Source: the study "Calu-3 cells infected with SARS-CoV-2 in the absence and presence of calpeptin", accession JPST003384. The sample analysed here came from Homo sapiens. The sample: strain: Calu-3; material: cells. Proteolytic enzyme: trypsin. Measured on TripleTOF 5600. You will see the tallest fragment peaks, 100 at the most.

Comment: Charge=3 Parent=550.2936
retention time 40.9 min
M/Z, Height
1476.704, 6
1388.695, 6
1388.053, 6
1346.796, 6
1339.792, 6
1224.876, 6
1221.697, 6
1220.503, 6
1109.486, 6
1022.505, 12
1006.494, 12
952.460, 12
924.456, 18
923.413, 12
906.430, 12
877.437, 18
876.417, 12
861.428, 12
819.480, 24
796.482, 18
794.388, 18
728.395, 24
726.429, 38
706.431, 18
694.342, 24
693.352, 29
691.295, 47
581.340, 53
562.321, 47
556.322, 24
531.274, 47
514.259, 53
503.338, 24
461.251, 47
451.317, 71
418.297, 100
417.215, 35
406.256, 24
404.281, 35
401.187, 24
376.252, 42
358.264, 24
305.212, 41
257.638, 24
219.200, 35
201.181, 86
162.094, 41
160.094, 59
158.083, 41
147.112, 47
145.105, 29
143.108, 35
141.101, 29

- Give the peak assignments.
  417.215 (y3 +NQR), 257.638 (y4^2+ +P), 726.429 (y6 +VL), 376.252 (b1 +(+304.21)-A), 562.321 (b3 +GE), 693.352 (b4 +M), 794.388 (b5 +T), 1022.505 (b7 +EV), 305.212 (tag ion)

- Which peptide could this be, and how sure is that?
  - (+304.21)-AGEMTEVLPNQR, secure

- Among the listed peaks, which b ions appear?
  b1, b3, b4, b5 and b7.